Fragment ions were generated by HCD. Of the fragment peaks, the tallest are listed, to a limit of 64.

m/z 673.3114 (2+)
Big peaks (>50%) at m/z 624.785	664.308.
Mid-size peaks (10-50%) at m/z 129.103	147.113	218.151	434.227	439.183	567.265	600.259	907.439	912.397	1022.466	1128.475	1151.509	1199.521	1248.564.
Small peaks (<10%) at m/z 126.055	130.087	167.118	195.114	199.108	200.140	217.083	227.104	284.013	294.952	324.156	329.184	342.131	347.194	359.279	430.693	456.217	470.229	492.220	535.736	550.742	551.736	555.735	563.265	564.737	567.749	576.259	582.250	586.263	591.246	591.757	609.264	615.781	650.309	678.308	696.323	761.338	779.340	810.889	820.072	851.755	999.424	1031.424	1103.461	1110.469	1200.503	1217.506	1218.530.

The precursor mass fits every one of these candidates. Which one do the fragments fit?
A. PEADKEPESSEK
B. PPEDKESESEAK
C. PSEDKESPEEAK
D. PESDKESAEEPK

B, PPEDKESESEAK.

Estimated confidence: confident, 99%
Annotation: y1 = 147.113 | y2 = 218.151 | y3 = 347.194 | y4 = 434.227 | y5 = 563.265 | y7 = 779.340 | y8 = 907.439 | y9 = 1022.466 | y10 = 1151.509 | y10^2 = 576.259 | y11 = 1248.564 | y11^2 = 624.785 | b2 = 195.114 | b3 = 324.156 | b4 = 439.183 | b6 = 696.323 | b8 = 912.397 | b9 = 999.424 | b10 = 1128.475 | b10^2 = 564.737 | b11 = 1199.521 | b11^2 = 600.259 | y1-18 = 129.103 | y1-17 = 130.087 | y2-18 = 200.140 | y3-18 = 329.184 | y7-18 = 761.338 | y10-17^2 = 567.749 | y11-18^2 = 615.781 | b6-18 = 678.308 | b10-18 = 1110.469 | b10-18^2 = 555.735 | a2 = 167.118 | parent-18^2 = 664.308 | PE-28 internal = 199.108 | ES internal = 217.083 | PE internal = 227.104 | PED internal = 342.131 | PEDK internal = 470.229